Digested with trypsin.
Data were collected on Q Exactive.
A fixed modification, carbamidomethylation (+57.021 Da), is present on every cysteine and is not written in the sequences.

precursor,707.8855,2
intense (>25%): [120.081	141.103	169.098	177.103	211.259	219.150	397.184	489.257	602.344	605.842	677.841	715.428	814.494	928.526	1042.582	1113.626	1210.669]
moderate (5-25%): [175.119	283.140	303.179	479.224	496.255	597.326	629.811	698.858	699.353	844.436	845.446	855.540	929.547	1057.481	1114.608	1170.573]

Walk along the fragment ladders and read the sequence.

The precursor sits at m/z 707.8855 with charge 2+, so the neutral mass is 1413.756 Da.

We read the y series from the C-terminus, starting from water plus a proton (19.018):
y1 175.119: +156.101 = R
y 303.179: +128.060 = a gap, perhaps Q, or A + G
y 489.257: +186.078 = W
y 602.344: +113.087 = L/I
y 715.428: +113.084 = L/I
y 814.494: +99.066 = V
y 928.526: +114.032 = N
y 1042.582: +114.056 = N
y 1113.626: +71.044 = A
y 1210.669: +97.043 = P
Mass difference, last y ion to MH+: 204.09 = a gap, perhaps F + G

So far the sequence reads <gap 204.09>PANNVLLW<gap 128.060>R, with masses in place of the unread parts. L stands for leucine or isoleucine, which have the same mass.

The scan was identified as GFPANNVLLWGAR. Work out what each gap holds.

GF accounts for the 204.09 gap (calc. 204.090).
GA accounts for the 128.060 gap (calc. 128.059).
Peptide mass: 1413.752 Da (calculated).

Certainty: secure
Peak labels: y(6) (715.43), y(9) (1042.58), y(5) (602.34), y(10) (1113.63), F immonium (120.08), y(11) (1210.67), y(8) (928.53), y(4) (489.26), y(11)++ (605.84), PA internal (169.10), PANN internal (397.18), y(7) (814.49), a(2) (177.10), PA-CO internal (141.10), PANNV internal (496.26), y(1) (175.12), y(3) (303.18), y(11)-NH3++ (597.33), PAN internal (283.14)